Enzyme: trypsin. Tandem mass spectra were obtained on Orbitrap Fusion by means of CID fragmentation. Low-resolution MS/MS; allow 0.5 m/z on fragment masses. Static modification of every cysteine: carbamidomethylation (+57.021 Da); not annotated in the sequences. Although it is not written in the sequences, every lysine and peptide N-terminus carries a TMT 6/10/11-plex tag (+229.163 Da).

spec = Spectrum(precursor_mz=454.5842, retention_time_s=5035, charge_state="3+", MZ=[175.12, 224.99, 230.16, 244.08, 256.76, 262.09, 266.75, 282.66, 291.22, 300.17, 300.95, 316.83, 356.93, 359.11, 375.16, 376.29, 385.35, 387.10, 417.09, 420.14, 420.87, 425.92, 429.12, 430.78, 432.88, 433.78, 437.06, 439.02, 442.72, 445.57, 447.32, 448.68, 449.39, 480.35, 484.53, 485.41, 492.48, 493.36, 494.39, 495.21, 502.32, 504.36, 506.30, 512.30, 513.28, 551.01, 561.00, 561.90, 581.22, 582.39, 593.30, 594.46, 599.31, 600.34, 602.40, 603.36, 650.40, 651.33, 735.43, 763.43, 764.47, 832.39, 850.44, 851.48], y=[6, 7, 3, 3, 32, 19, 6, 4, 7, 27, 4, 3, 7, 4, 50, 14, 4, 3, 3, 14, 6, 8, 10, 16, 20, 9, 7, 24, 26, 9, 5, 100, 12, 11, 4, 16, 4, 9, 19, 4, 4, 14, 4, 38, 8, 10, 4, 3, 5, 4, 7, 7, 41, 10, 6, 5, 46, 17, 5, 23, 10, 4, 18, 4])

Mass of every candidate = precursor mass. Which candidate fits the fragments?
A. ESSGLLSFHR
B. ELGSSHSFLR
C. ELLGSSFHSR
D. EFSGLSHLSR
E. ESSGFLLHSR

D. Series b and y, matched ions: 6 for A, 8 for B, 8 for C, 20 for D and 10 for E.

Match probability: 99%
Peak annotations:
175.12 y1
262.09 y2
375.16 y3
512.30 y4
256.76 y4++
599.31 y5
300.17 y5++
356.93 y6++
385.35 y7++
429.12 y8++
502.32 y9++
359.11 b1
506.30 b2
593.30 b3
650.40 b4
763.43 b5
850.44 b6
425.92 b6++
494.39 b7++
551.01 b8++
594.46 b9++
493.36 y9-H2O++
832.39 b6-H2O
485.41 b7-H2O++
448.68 p-H2O+++
376.29 y3 M+1
513.28 y4 M+1
600.34 y5 M+1
651.33 b4 M+1
764.47 b5 M+1
851.48 b6 M+1